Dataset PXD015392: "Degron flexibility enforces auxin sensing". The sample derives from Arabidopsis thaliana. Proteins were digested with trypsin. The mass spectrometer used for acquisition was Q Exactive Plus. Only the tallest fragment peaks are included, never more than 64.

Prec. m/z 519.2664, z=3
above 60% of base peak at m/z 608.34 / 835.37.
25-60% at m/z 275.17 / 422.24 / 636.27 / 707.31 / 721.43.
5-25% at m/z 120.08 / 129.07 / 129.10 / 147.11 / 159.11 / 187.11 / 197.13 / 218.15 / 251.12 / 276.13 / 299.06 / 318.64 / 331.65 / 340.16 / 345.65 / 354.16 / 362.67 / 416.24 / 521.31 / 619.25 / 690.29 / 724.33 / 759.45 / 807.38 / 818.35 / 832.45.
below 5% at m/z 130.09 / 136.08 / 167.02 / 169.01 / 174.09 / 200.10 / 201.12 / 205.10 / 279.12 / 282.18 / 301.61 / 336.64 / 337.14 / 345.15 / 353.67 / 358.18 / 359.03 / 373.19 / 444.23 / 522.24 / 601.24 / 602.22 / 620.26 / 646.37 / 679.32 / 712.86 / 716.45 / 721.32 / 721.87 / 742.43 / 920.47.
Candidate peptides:
1. NSRYDAQISVFGAK	0.99
Modified residues: none
Error: -1.1 ppm
Intensity explained: 84%
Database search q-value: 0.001
Measured neutral mass: 1554.777 Da
Stretches of unproven order: N1-R3, Y4-D5
Fragment ions: y1 = 147.11 | y2 = 218.15 | y3 = 275.17 | y4 = 422.24 | y5 = 521.31 | y6 = 608.34 | y7 = 721.43 | b3 = 358.18 | b5 = 636.27 | b5^2+ = 318.64 | b6 = 707.31 | b6^2+ = 354.16 | b7 = 835.37 | y1-H2O = 129.10 | y1-NH3 = 130.09 | y2-NH3 = 201.12 | y8-NH3 = 832.45 | y8-H2O^2+ = 416.24 | y13-NH3^2+ = 712.86 | b5-NH3 = 619.25 | b6-NH3 = 690.29 | b6-H2O^2+ = 345.15 | b6-NH3^2+ = 345.65 | b7-NH3 = 818.35 | a2 = 174.09 | a6 = 679.32 | a7 = 807.38 | internal GA = 129.07 | internal SV-CO = 159.11 | internal SV = 187.11 | internal AQ = 200.10 | internal FG = 205.10 | internal FGA = 276.13 | immonium F = 120.08 | immonium Y = 136.08